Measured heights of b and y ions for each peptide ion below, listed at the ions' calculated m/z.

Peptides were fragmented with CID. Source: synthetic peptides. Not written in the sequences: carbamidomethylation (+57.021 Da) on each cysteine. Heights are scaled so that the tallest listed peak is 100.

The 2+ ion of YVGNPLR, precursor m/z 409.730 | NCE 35
'655.389','3' y6
'556.320','100' y5
'499.299','3' y4
'434.203','6' b4
'385.256','11' y3
'320.160','2' b3
'263.139','34' b2

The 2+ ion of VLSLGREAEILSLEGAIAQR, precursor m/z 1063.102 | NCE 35
'1951.086','17' b19
'1823.027','3' b18
'1751.990','13' b17
'1655.907','1' y15
'1638.906','13' b16
'1567.869','4' b15
'1510.848','62' b14
'1499.806','25' y14
'1381.805','20' b13
'1370.764','34' y13
'1299.727','18' y12
'1268.721','6' b12
'1181.689','25' b11
'1170.684','65' y11
'1068.605','12' b10
'1057.600','22' y10
'1013.568','9' y19²⁺
'976.047','3' b19²⁺
'957.026','72' y18²⁺
'955.521','87' b9
'944.516','51' y9
'913.510','17' y17²⁺
'912.017','4' b18²⁺
'876.499','2' b17²⁺
'857.484','24' y8
'856.968','9' y16²⁺
'828.457','12' y15²⁺
'826.478','10' b8
'819.957','8' b16²⁺
'784.438','4' b15²⁺
'755.441','21' b7
'750.407','2' y14²⁺
'744.400','17' y7
'691.406','2' b13²⁺
'634.864','3' b12²⁺
'626.398','21' b6
'615.357','100' y6
'591.348','5' b11²⁺
'585.846','4' y11²⁺
'558.336','9' y5
'529.304','1' y10²⁺
'487.299','6' y4
'470.297','4' b5
'413.276','2' b4
'374.215','5' y3

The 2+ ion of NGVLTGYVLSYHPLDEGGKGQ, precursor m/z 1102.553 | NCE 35
'1933.965','3' y18
'1872.913','2' b18
'1820.881','7' y17
'1815.891','2' b17
'1758.870','9' b16
'1719.834','13' y16
'1662.812','5' y15
'1629.827','22' b15
'1514.800','11' b14
'1499.749','19' y14
'1401.716','30' b13
'1400.680','36' y13
'1304.663','53' b12
'1287.596','61' y12
'1200.564','17' y11
'1167.604','2' b11
'1045.531','9' y20²⁺
'1037.501','34' y10
'1029.518','29' b20²⁺
'1017.021','5' y19²⁺
'1004.541','4' b10
'1001.007','8' b19²⁺
'967.486','32' y18²⁺
'936.960','5' b18²⁺
'917.509','8' b9
'910.944','16' y17²⁺
'900.442','100' y9
'879.938','1' b16²⁺
'860.420','6' y16²⁺
'831.910','1' y15²⁺
'815.417','1' b15²⁺
'804.425','10' b8
'803.389','7' y8
'705.357','4' b7
'690.305','12' y7
'575.278','17' y6
'542.293','1' b6
'485.272','1' b5
'446.236','7' y5
'389.214','3' y4

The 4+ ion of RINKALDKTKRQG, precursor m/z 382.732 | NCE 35
'686.407','3' y12²⁺
'629.865','2' y11²⁺
'589.342','8' y5
'583.367','1' b5
'572.844','3' y10²⁺
'512.330','32' b4
'508.796','74' y9²⁺
'488.294','5' y4
'484.963','1' b12³⁺
'473.277','100' y8²⁺
'470.290','21' b8²⁺
'457.940','4' y12³⁺
'442.277','3' b11³⁺
'420.246','1' y11³⁺
'416.735','25' y7²⁺
'406.243','20' b7²⁺
'360.199','22' y3
'359.222','65' y6²⁺
'348.729','5' b6²⁺
'347.545','1' b9³⁺
'339.533','55' y9³⁺
'315.854','3' y8³⁺
'313.863','3' b8³⁺
'295.174','7' y5²⁺
'292.187','19' b5²⁺
'278.159','5' y7³⁺
'271.164','3' b7³⁺
'270.192','16' b2
'256.669','2' b4²⁺
'204.098','1' y2

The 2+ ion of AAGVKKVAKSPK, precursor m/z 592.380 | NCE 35
'1041.678','5' y10
'940.594','65' b10
'885.588','65' y8
'853.562','100' b9
'757.493','80' y7
'725.467','75' b8
'654.430','30' b7
'629.398','40' y6
'556.861','85' y11²⁺
'555.361','65' b6
'530.330','40' y5
'521.343','95' y10²⁺
'519.327','70' b11²⁺
'470.801','10' b10²⁺
'459.293','20' y4
'443.298','15' y8²⁺
'427.266','45' b5
'331.198','50' y3
'299.171','10' b4
'244.166','70' y2
'200.103','15' b3

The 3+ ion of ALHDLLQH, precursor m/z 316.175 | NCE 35
'550.298','16' b5
'510.303','11' y4
'438.240','100' y7²⁺
'437.214','23' b4
'397.219','37' y3
'396.224','1' b7²⁺
'381.698','54' y6²⁺
'332.195','13' b6²⁺
'322.187','3' b3
'284.135','23' y2
'275.653','11' b5²⁺
'255.655','7' y4²⁺
'219.111','30' b4²⁺
'199.113','19' y3²⁺
'185.128','4' b2
'156.077','10' y1

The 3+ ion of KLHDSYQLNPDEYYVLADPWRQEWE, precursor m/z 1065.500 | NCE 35
'1428.691','6' y11
'1366.659','26' b22²⁺
'1329.622','15' y10
'1302.630','44' b21²⁺
'1226.066','12' y19²⁺
'1224.579','21' b20²⁺
'1216.538','21' y9
'1145.501','29' y8
'1131.539','3' b19²⁺
'1105.495','3' y17²⁺
'1099.553','18' b9
'1083.013','65' b18²⁺
'1048.473','9' y16²⁺
'1030.474','47' y7
'1025.500','100' b17²⁺
'989.981','76' b16²⁺
'985.510','9' b8
'933.421','71' y6
'883.905','21' b14²⁺
'802.373','9' b13²⁺
'747.342','12' y5
'720.841','3' b12²⁺
'591.241','3' y4
'334.140','6' y2

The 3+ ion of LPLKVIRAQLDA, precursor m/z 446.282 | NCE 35
'624.395','100' b11²⁺
'612.377','11' y11²⁺
'566.882','30' b10²⁺
'563.851','6' y10²⁺
'510.340','6' b9²⁺
'410.792','3' b7²⁺
'205.082','4' y2

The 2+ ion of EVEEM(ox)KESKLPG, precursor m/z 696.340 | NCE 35
'1219.588','100' b10
'1163.561','2' y10
'1106.503','26' b9
'1034.519','4' y9
'978.408','4' b8
'905.476','6' y8
'891.376','11' b7
'762.334','1' b6
'758.441','3' y7
'658.824','18' b11²⁺
'634.239','5' b5
'631.818','9' y11²⁺
'630.346','7' y6
'610.297','66' b10²⁺
'582.284','16' y10²⁺
'553.755','15' b9²⁺
'517.763','2' y9²⁺
'501.303','7' y5
'487.203','7' b4
'453.242','2' y8²⁺
'446.192','3' b7²⁺
'414.271','2' y4
'358.161','1' b3
'286.176','9' y3

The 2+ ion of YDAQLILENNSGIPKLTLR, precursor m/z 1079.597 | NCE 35
'1984.075','3' b18
'1769.943','5' b16
'1681.001','4' y15
'1567.917','15' y14
'1454.833','51' y13
'1431.711','12' b13
'1341.749','34' y12
'1318.627','3' b12
'1261.606','2' b11
'1212.706','34' y11
'1174.574','3' b10
'1098.663','16' y10
'1060.531','4' b9
'998.065','2' y18²⁺
'984.620','15' y9
'946.488','5' b8
'940.552','48' y17²⁺
'905.033','4' y16²⁺
'897.588','11' y8
'840.567','9' y7
'817.445','4' b7
'784.462','4' y14²⁺
'727.482','100' y6
'704.361','8' b6
'630.430','2' y5
'606.857','1' y11²⁺
'591.277','6' b5
'502.335','8' y4
'478.193','2' b4
'389.251','5' y3

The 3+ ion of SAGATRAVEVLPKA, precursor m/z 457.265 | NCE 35
'843.432','1' b9
'714.389','2' b8
'656.398','7' y6
'641.878','5' y13²⁺
'640.870','4' b13²⁺
'615.321','2' b7
'606.359','100' y12²⁺
'577.848','8' y11²⁺
'576.822','3' b12²⁺
'544.284','4' b6
'542.330','26' y10²⁺
'528.296','13' b11²⁺
'527.355','11' y5
'491.806','4' y9²⁺
'471.754','3' b10²⁺
'428.287','14' y4
'422.220','8' b9²⁺
'413.755','4' y8²⁺
'388.183','1' b5
'378.237','2' y7²⁺
'357.698','7' b8²⁺
'328.703','1' y6²⁺
'315.203','9' y3
'287.135','2' b4
'264.181','1' y5²⁺
'216.098','2' b3
'159.076','8' b2

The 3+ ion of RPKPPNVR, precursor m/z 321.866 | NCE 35
'582.336','27' y5
'485.283','66' y4
'479.309','2' b4
'404.245','14' y7²⁺
'395.240','5' b7²⁺
'388.230','14' y3
'382.256','51' b3
'355.719','7' y6²⁺
'291.672','100' y5²⁺
'288.684','3' b5²⁺
'274.187','7' y2
'254.161','47' b2
'243.145','3' y4²⁺
'240.158','27' b4²⁺
'175.119','7' y1

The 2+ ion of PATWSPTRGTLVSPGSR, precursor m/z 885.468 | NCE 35
'1595.818','39' b16
'1508.786','10' b15
'1451.764','6' b14
'1354.711','81' b13
'1314.712','3' y13
'1267.679','90' b12
'1227.680','13' y12
'1168.611','42' b11
'1130.628','6' y11
'1055.527','13' b10
'1029.580','6' y10
'954.479','13' b9
'897.458','26' b8
'873.479','100' y9
'836.942','35' y16²⁺
'816.457','19' y8
'801.423','23' y15²⁺
'798.412','26' b16²⁺
'754.896','19' b15²⁺
'750.900','39' y14²⁺
'741.357','13' b7
'726.386','10' b14²⁺
'715.410','19' y7
'677.859','10' b13²⁺
'657.860','26' y13²⁺
'640.309','16' b6
'634.343','6' b12²⁺
'614.344','26' y12²⁺
'602.326','19' y6
'584.809','6' b11²⁺
'565.817','3' y11²⁺
'543.256','13' b5
'528.267','3' b10²⁺
'515.294','10' y10²⁺
'503.257','42' y5
'477.743','6' b9²⁺
'456.224','13' b4
'449.233','3' b8²⁺
'437.243','3' y9²⁺
'416.225','48' y4
'408.732','3' y8²⁺
'319.172','3' y3
'270.145','6' b3

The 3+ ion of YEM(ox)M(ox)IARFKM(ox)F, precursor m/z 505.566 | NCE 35
'676.314','61' y10²⁺
'675.306','12' b10²⁺
'611.793','100' y9²⁺
'601.788','15' b9²⁺
'588.285','5' y4
'538.275','20' y8²⁺
'464.757','10' y7²⁺
'464.207','2' b7²⁺
'441.217','7' y3
'440.149','7' b3
'408.215','12' y6²⁺
'372.697','5' y5²⁺
'313.122','10' y2
'294.646','5' y4²⁺
'293.113','29' b2
'166.086','7' y1